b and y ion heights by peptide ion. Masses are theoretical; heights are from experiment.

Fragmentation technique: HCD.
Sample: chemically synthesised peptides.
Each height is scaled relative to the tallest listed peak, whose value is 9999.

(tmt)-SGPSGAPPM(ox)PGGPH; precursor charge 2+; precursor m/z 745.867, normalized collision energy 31
[156.077, 900] <y1>
[253.130, 3501] <y2>
[310.151, 1600] <y3>
[317.202, 800] <b1>
[367.172, 500] <y4>
[374.224, 700] <b2>
[464.225, 9999] <y5>
[558.308, 400] <b4>
[611.261, 200] <y6>
[615.330, 1000] <b5>
[686.367, 8398] <b6>
[708.313, 400] <y7>
[783.420, 700] <b7>
[805.366, 2300] <y8>
[876.403, 100] <y9>
[880.473, 100] <b8>
[933.425, 100] <y10>
[1027.508, 2800] <b9>
[1181.582, 400] <b11>
[1238.604, 900] <b12>

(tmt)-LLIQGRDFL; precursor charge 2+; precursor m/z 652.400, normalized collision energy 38
[132.102, 700] <y1>
[279.170, 1400] <y2>
[343.254, 8798] <b1>
[394.197, 100] <y3>
[455.805, 2800] <b6++>
[456.338, 8197] <b2>
[513.319, 9999] <b7++>
[550.298, 400] <y4>
[569.422, 7402] <b3>
[586.853, 1500] <b8++>
[607.320, 1500] <y5>
[697.481, 3601] <b4>
[735.378, 2400] <y6>
[754.502, 1200] <b5>
[848.462, 3798] <y7>
[961.547, 5200] <y8>

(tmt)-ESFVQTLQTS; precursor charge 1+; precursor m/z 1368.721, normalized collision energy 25
[335.156, 100] <y3>
[359.213, 1600] <b1>
[446.245, 1000] <b2>
[549.288, 100] <y5>
[593.313, 3000] <b3>
[677.346, 400] <y6>
[692.382, 7402] <b4>
[776.415, 100] <y7>
[820.440, 7900] <b5>
[921.488, 7597] <b6>
[1010.515, 300] <y9>
[1034.572, 9901] <b7>
[1162.631, 9999] <b8>
[1263.678, 6298] <b9>

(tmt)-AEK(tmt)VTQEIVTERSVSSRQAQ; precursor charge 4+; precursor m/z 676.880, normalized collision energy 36
[147.076, 1904] <y1>
[218.114, 952] <y2>
[301.207, 476] <b1>
[394.258, 1904] <b3++>
[430.250, 952] <b2>
[443.792, 2380] <b4++>
[494.316, 1904] <b5++>
[509.773, 2380] <y9++>
[558.345, 2856] <b6++>
[589.305, 476] <y5>
[615.028, 1428] <b12+++>
[622.866, 9999] <b7++>
[679.408, 5239] <b8++>
[706.072, 476] <b15+++>
[728.942, 1904] <b9++>
[730.894, 1904] <y13++>
[735.083, 476] <b16+++>
[759.090, 952] <y18+++>
[775.406, 952] <y7>
[779.466, 952] <b10++>
[787.116, 952] <b17+++>
[795.416, 952] <y14++>
[802.105, 952] <y19+++>
[859.445, 952] <y15++>
[862.438, 2380] <y8>
[909.969, 1428] <y16++>
[959.503, 476] <y17++>

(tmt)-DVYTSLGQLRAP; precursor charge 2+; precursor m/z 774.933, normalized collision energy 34
[116.071, 1500] <y1>
[187.108, 1700] <y2>
[343.209, 900] <y3>
[345.197, 9999] <b1>
[444.266, 5097] <b2>
[456.293, 600] <y4>
[584.352, 200] <y5>
[607.329, 3200] <b3>
[641.373, 1800] <y6>
[681.883, 8998] <b10++>
[708.377, 1899] <b4>
[717.401, 2300] <b11++>
[754.457, 1000] <y7>
[795.409, 3401] <b5>
[841.489, 1600] <y8>
[908.493, 1800] <b6>
[942.537, 2700] <y9>
[965.514, 1500] <b7>
[1093.573, 1899] <b8>
[1105.600, 3000] <y10>
[1204.668, 3401] <y11>
[1206.657, 800] <b9>

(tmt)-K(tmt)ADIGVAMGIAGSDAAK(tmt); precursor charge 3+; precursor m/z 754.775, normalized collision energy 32
[376.276, 3899] <y1>
[387.250, 2400] <b3++>
[443.792, 500] <b4++>
[447.313, 1500] <y2>
[472.302, 1700] <b5++>
[518.350, 2199] <y3>
[521.837, 3401] <b6++>
[557.355, 6401] <b7++>
[622.875, 2900] <b8++>
[633.377, 1200] <y4>
[651.386, 9999] <b9++>
[707.928, 3401] <b10++>
[720.409, 1800] <y5>
[743.447, 3100] <b11++>
[745.416, 1800] <y14++>
[771.958, 800] <b12++>
[777.430, 4599] <y6>
[815.474, 500] <b13++>
[848.468, 4599] <y7>
[872.987, 800] <b14++>
[943.598, 500] <b5>
[961.552, 700] <y8>
[1018.573, 1700] <y9>
[1042.666, 600] <b6>
[1113.703, 700] <b7>
[1149.614, 600] <y10>
[1220.651, 500] <y11>
[1301.765, 800] <b9>
[1489.825, 300] <y14>

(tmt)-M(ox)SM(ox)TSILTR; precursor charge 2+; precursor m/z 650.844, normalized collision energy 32
[175.119, 9999] <y1>
[276.167, 1000] <y2>
[377.206, 2500] <b1>
[389.251, 900] <y3>
[464.238, 600] <b2>
[502.335, 900] <y4>
[589.367, 5200] <y5>
[690.414, 1700] <y6>
[712.321, 300] <b4>
[799.353, 1200] <b5>
[837.450, 1999] <y7>
[912.437, 2300] <b6>
[924.482, 2400] <y8>
[1025.521, 1300] <b7>
[1126.569, 1100] <b8>

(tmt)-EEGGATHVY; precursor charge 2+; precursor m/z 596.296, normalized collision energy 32
[182.081, 700] <y1>
[281.150, 500] <y2>
[359.213, 300] <b1>
[418.208, 500] <y3>
[456.225, 8398] <b7++>
[488.255, 300] <b2>
[505.759, 2700] <b8++>
[519.256, 100] <y4>
[602.298, 400] <b4>
[647.315, 200] <y6>
[673.335, 2099] <b5>
[774.383, 9999] <b6>
[911.442, 1300] <b7>

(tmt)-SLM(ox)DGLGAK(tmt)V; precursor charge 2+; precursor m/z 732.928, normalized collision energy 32
[317.202, 2600] <b1>
[430.286, 1999] <b2>
[475.344, 1999] <y2>
[546.381, 800] <y3>
[577.322, 800] <b3>
[603.403, 3300] <y4>
[674.389, 3200] <b9++>
[692.349, 6000] <b4>
[716.487, 500] <y5>
[773.508, 9999] <y6>
[862.454, 900] <b6>
[888.535, 1999] <y7>
[919.476, 400] <b7>
[990.513, 400] <b8>
[1035.571, 700] <y8>
[1148.655, 600] <y9>

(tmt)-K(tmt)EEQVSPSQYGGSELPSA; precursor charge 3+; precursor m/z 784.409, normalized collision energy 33
[177.087, 1200] <y2>
[274.140, 9999] <y3>
[387.224, 700] <y4>
[423.260, 200] <b3++>
[487.290, 600] <b4++>
[536.824, 1899] <b5++>
[580.340, 4099] <b6++>
[587.428, 300] <b1>
[672.382, 1600] <b8++>
[736.411, 7201] <b9++>
[817.943, 2900] <b10++>
[845.513, 300] <b3>
[846.454, 1999] <b11++>
[874.965, 1999] <b12++>
[918.481, 1999] <b13++>
[973.572, 700] <b4>
[983.002, 5000] <b14++>
[1039.544, 900] <b15++>
[1072.640, 1200] <b5>
[1159.672, 1700] <b6>
[1343.757, 200] <b8>

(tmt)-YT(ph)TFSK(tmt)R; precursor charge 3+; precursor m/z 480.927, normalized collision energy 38
[175.119, 9799] <y1>
[266.692, 1400] <y2++>
[310.208, 3200] <y3++>
[383.742, 2300] <y4++>
[393.234, 2300] <b1>
[434.266, 9999] <y5++>
[633.830, 300] <b6++>
[766.477, 200] <y4>

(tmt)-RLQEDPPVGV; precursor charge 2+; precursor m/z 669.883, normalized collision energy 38
[118.086, 100] <y1>
[175.108, 400] <y2>
[274.176, 100] <y3>
[371.229, 1000] <y4>
[386.271, 300] <b1>
[436.245, 9999] <b5++>
[468.282, 4799] <y5>
[484.772, 3401] <b6++>
[499.355, 100] <b2>
[533.298, 1400] <b7++>
[582.832, 400] <b8++>
[611.343, 200] <b9++>
[627.414, 100] <b3>
[756.457, 300] <b4>
[871.484, 3401] <b5>
[968.536, 200] <b6>

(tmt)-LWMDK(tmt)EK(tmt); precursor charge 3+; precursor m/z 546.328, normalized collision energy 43
[343.254, 9999] <b1>
[376.276, 7001] <y1>
[431.792, 5200] <y3++>
[489.305, 900] <y4++>
[505.318, 3501] <y2>
[529.334, 3601] <b2>
[554.825, 1200] <y5++>
[566.833, 200] <b5++>
[631.354, 500] <b6++>
[647.865, 2500] <y6++>
[660.374, 1200] <b3>
[775.401, 4099] <b4>
[862.576, 500] <y3>
[977.603, 500] <y4>
[1108.644, 500] <y5>